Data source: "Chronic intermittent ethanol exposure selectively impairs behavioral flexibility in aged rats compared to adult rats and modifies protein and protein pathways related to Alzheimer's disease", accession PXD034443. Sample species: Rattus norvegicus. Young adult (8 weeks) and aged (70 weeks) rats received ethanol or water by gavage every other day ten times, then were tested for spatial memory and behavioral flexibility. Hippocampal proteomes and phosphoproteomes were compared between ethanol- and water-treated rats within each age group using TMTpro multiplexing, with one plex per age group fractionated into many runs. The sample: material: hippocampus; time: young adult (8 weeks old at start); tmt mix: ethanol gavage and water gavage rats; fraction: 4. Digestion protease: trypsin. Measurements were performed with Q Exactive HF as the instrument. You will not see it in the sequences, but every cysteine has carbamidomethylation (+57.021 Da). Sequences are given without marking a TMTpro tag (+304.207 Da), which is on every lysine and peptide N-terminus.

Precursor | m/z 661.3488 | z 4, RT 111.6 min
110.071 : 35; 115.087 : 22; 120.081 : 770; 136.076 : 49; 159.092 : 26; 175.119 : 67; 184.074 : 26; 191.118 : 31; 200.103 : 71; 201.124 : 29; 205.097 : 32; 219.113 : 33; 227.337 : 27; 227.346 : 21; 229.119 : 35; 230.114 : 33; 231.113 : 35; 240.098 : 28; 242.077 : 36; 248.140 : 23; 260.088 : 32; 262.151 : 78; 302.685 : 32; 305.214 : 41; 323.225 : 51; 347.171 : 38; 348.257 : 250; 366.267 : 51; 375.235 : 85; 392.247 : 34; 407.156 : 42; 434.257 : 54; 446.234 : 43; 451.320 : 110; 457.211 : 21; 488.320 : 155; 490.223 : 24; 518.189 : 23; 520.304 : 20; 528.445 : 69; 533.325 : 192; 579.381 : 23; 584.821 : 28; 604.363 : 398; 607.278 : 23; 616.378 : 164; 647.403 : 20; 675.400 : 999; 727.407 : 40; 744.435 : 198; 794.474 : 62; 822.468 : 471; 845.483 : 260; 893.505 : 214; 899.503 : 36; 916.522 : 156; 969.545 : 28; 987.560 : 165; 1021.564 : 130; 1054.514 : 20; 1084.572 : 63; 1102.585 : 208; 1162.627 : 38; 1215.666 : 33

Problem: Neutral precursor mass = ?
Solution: 2641.366 Da [(m/z − 1.00728) × 4].

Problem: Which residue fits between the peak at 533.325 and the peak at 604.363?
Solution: It works out to 71.038, which fits alanine (A) (residue mass 71.037).

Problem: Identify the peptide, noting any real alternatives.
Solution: EVAAFAQFGSDLDAATQQLLSR (prob. 99%)

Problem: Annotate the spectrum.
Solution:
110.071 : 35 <?>; 115.087 : 22 <?>; 120.081 : 770 <imm F>; 136.076 : 49 <?>; 159.092 : 26 <?>; 175.119 : 67 <y1>; 184.074 : 26 <?>; 191.118 : 31 <int AF-28>; 200.103 : 71 <int AQ>; 201.124 : 29 <int LS>; 205.097 : 32 <int FG>; 219.113 : 33 <int AF>; 227.337 : 27 <?>; 227.346 : 21 <?>; 229.119 : 35 <int DL>; 230.114 : 33 <int TQ>; 231.113 : 35 <?>; 240.098 : 28 <?>; 242.077 : 36 <int GSD-18>; 248.140 : 23 <?>; 260.088 : 32 <int GSD>; 262.151 : 78 <y2>; 302.685 : 32 <?>; 305.214 : 41 <intact tag>; 323.225 : 51 <?>; 347.171 : 38 <int FAQ>; 348.257 : 250 <?>; 366.267 : 51 <?>; 375.235 : 85 <y3>; 392.247 : 34 <?>; 407.156 : 42 <int FGSD>; 434.257 : 54 <b1>; 446.234 : 43 <?>; 451.320 : 110 <?>; 457.211 : 21 <?>; 488.320 : 155 <y4>; 490.223 : 24 <?>; 518.189 : 23 <?>; 520.304 : 20 <?>; 528.445 : 69 <?>; 533.325 : 192 <b2>; 579.381 : 23 <?>; 584.821 : 28 <?>; 604.363 : 398 <b3>; 607.278 : 23 <?>; 616.378 : 164 <y5>; 647.403 : 20 <a4>; 675.400 : 999 <b4>; 727.407 : 40 <y6-17>; 744.435 : 198 <y6>; 794.474 : 62 <a5>; 822.468 : 471 <b5>; 845.483 : 260 <y7>; 893.505 : 214 <b6>; 899.503 : 36 <?>; 916.522 : 156 <y8>; 969.545 : 28 <y9-18>; 987.560 : 165 <y9>; 1021.564 : 130 <b7>; 1054.514 : 20 <?>; 1084.572 : 63 <y10-18>; 1102.585 : 208 <y10>; 1162.627 : 38 <?>; 1215.666 : 33 <y11>

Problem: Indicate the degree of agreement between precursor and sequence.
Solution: Referenced to the computed m/z of 661.3491, the error is -0.4 ppm.

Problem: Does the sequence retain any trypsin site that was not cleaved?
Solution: No, none.